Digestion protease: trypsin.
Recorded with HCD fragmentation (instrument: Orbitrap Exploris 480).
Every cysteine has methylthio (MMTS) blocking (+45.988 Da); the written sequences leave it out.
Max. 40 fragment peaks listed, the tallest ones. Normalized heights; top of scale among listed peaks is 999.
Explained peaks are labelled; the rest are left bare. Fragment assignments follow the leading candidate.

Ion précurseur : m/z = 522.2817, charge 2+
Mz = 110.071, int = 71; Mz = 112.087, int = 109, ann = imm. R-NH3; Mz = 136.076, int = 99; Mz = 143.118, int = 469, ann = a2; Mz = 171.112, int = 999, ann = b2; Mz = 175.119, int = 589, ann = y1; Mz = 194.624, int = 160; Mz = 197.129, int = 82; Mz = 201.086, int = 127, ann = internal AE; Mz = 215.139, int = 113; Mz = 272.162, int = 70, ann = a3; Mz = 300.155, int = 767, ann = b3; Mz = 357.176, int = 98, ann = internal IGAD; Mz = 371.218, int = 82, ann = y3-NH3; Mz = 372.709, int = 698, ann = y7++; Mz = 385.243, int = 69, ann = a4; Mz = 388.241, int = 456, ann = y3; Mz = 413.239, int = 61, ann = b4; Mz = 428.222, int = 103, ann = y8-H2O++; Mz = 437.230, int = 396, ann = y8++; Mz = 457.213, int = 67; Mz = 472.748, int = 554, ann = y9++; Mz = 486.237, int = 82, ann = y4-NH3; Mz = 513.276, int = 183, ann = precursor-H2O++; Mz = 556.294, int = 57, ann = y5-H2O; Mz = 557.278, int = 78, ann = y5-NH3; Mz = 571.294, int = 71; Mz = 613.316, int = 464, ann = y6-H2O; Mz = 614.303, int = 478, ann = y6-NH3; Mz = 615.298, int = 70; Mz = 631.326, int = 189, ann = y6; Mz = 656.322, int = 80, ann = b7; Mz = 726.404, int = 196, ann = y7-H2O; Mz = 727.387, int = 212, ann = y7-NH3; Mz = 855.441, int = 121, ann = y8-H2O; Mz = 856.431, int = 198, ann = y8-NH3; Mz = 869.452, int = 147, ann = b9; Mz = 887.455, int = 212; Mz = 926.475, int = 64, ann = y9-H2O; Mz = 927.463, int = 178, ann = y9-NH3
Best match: VAEIGADGRR, 99%
Modifications: none
Theoretical neutral mass: 1042.5520 Da
Precursor mass error: -3.0 ppm
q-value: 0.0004
Order not fixed by the main ion series: G5-D7, G8-R9